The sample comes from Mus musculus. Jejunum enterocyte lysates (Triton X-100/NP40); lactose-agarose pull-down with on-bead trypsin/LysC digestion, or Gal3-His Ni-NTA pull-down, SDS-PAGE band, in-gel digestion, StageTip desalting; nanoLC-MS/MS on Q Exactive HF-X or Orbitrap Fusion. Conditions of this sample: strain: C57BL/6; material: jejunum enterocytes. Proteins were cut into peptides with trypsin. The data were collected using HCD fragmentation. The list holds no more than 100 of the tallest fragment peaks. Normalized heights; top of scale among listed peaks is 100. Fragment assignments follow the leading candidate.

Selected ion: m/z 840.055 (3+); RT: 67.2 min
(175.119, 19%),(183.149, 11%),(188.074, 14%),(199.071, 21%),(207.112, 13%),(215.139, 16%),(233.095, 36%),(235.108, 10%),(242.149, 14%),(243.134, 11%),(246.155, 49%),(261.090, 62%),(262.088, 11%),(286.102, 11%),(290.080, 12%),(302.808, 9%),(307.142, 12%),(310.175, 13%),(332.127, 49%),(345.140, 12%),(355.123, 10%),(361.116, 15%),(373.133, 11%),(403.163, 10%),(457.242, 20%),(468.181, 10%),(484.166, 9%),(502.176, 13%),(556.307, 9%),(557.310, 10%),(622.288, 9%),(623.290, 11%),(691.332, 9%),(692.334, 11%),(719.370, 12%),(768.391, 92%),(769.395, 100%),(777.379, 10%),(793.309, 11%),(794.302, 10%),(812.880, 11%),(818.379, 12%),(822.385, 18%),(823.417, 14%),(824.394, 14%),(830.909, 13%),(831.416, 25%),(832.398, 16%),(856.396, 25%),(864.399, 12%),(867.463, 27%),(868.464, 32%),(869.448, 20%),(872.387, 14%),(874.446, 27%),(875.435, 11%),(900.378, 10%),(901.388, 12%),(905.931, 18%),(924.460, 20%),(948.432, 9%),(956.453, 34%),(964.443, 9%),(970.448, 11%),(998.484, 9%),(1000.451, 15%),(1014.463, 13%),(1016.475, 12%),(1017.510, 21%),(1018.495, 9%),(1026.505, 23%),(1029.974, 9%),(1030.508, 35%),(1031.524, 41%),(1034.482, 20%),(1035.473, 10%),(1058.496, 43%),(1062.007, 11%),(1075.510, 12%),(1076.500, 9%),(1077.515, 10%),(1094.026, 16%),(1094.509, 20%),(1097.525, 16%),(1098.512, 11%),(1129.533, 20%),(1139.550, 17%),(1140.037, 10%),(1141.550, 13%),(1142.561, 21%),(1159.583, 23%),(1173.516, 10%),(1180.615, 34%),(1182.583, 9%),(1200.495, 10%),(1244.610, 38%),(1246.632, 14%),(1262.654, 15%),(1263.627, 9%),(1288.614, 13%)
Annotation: 175.119 -> y_1, 246.155 -> y_2, 874.446 -> y_8, 1034.482 -> y_9, 1244.610 -> y_11, 691.332 -> y_12(2+), 812.880 -> y_15(2+), 856.396 -> y_16(2+), 905.931 -> y_17(2+), 956.453 -> y_18(2+), 1058.496 -> y_20(2+), 1094.026 -> y_21(2+), 1129.533 -> y_22(2+), 261.090 -> b_2, 332.127 -> b_3, 403.163 -> b_4, 1180.615 -> y_11-CH4SO, 824.394 -> y_16-CH4SO(2+), 924.460 -> y_18-CH4SO(2+), 1026.505 -> y_20-CH4SO(2+), 233.095 -> a_2
Best candidate: MEAAGFTVSGADHPIC(+57.02)PVM(+15.99)LGDAR
How sure: secure, 99%
Mods: carbamidomethylation on C16 and oxidation on M19
Formula: C106H168N30O35S3
Theoretical neutral mass: 2517.1451 Da
Intensity explained: 31%
Cleavages seen: 13 of 23
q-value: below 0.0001
Protein match: 2-amino-3-ketobutyrate coenzyme A ligase, mitochondrial (Gcat, O88986)
Protein positions: 331-354
Taxon: Mus musculus
Precursor neutral mass: 2517.143 Da
Residues the ladder does not order: M1-E2, G5-F6, G10-D12, P14-I15, P17-D22